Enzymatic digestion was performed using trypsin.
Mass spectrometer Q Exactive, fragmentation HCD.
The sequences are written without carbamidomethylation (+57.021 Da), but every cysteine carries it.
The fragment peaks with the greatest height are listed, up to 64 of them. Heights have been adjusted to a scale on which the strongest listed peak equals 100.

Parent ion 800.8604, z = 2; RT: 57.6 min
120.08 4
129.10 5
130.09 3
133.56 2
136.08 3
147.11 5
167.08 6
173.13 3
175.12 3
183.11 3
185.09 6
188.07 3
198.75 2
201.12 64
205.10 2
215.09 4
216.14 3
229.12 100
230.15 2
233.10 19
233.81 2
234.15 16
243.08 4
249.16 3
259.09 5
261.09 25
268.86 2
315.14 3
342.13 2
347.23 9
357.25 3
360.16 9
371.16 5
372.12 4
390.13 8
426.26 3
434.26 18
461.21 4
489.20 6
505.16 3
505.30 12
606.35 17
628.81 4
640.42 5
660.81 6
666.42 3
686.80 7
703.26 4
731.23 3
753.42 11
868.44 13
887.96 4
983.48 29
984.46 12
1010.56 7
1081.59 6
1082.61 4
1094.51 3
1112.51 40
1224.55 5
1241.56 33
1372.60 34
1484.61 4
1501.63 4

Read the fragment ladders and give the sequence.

Converting the precursor at m/z 800.8604 (2+) to neutral mass gives 1599.706 Da.

Here is the y series, read from the C-terminus and starting from water plus a proton (19.018):
y1 147.11: +128.09 = K
y2 234.15: +87.04 = S
y3 347.23: +113.08 = L/I
y4 434.26: +87.03 = S
y5 505.30: +71.04 = A
y6 606.35: +101.05 = T
y7 753.42: +147.07 = F
y8 868.44: +115.02 = D
y9 983.48: +115.04 = D
y10 1112.51: +129.03 = E
y11 1241.56: +129.05 = E
y12 1372.60: +131.04 = M
y13 1501.63: +129.03 = E
Mass difference, last y ion to MH+: 99.08 = V

In the b series, reading runs from the N-terminus and begins at a proton (1.007):
b2 229.12: +228.11 = possibly D + L/I, or E + V, or M + P
b3 360.16: +131.04 = M
b4 489.20: +129.04 = E

Record: peptide VEMEEDDFTASLSK, matched; mass 1599.697 Da, calculated. These steps cannot tell L from I.

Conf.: 99%
Fragment ions: 229.12: b2 | 201.12: a2 | 1112.51: y10 | 1372.60: y12 | 1241.56: y11 | 983.48: y9 | 261.09: int(EM) | 233.10: int(EM-CO) | 434.26: y4 | 606.35: y6 | 234.15: y2 | 868.44: y8 | 505.30: y5 | 753.42: y7 | 347.23: y3 | 360.16: b3 | 390.13: int(EME) | 686.80: y12^2 | 489.20: b4 | 147.11: y1 | 129.10: y1-H2O | 259.09: int(EE) | 1224.55: y11-NH3 | 1484.61: y13-NH3 | 1501.63: y13 | 120.08: F immonium | 243.08: int(EM-H2O) | 1094.51: y10-H2O | 505.16: int(MEED) | 130.09: y1-NH3 | 216.14: y2-H2O